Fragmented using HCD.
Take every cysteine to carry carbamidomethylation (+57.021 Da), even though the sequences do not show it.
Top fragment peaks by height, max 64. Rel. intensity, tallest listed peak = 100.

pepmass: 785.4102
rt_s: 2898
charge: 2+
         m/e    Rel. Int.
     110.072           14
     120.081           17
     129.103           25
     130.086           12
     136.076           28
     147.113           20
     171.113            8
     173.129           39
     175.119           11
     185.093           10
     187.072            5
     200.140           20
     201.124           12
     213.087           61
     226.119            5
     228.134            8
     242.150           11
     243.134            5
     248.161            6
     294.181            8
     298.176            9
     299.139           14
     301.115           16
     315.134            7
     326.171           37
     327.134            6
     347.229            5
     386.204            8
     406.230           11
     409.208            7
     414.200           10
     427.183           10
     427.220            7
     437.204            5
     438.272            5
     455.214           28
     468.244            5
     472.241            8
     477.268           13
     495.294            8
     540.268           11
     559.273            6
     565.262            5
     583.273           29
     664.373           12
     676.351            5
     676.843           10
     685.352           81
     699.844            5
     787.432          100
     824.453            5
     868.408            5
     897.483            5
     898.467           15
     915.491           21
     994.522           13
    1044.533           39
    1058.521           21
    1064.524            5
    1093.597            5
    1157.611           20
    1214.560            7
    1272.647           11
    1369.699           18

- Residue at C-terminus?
  Lysine, i.e. K.

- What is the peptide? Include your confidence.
  SIPDIEQPNVASATK [99%]

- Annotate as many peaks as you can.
  129.103 y1-18, 130.086 y1-17, 147.113 y1, 171.113 internal VA, 173.129 a2, 185.093 internal PD-28, 201.124 b2, 213.087 internal PD, 226.119 internal QP, 243.134 internal IE, 248.161 y2, 298.176 b3, 326.171 internal IPD, 406.230 y4, 455.214 internal PDIE, 468.244 internal IEQP, 477.268 y5, 583.273 internal PDIEQ, 676.351 y13-18^2+, 676.843 y13-17^2+, 685.352 y13^2+, 787.432 y8, 897.483 y9-18, 898.467 y9-17, 915.491 y9, 1044.533 y10, 1157.611 y11, 1272.647 y12, 1369.699 y13